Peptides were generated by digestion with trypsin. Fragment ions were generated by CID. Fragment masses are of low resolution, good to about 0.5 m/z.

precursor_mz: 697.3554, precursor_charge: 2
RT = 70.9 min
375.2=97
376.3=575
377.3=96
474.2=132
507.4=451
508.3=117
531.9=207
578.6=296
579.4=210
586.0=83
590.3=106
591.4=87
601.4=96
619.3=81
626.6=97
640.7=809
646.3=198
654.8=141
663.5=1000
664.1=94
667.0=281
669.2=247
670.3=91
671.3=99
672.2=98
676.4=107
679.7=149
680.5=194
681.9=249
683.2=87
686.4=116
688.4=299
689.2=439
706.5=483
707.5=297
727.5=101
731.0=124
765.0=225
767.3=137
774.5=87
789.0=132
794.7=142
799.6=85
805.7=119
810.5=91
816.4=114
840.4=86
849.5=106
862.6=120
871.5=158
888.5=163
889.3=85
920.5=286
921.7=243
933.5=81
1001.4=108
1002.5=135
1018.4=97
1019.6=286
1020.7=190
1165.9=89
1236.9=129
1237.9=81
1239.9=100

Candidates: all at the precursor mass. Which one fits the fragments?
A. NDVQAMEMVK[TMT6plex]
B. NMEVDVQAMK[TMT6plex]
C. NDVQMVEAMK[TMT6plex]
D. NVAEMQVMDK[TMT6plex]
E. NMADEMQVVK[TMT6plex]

Option: B; peptide: NMEVDVQAMK[TMT6plex].

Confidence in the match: 0.99
Annotation:
  375.2 b3
  376.3 y1
  377.3 y1+i
  474.2 b4
  507.4 y2
  508.3 y2+i
  640.7 y9(2+)
  671.3 b6-17
  689.2 parent-17(2+)
  706.5 y4
  816.4 b7
  920.5 y6
  1018.4 b9
  1019.6 y7
  1020.7 y7+i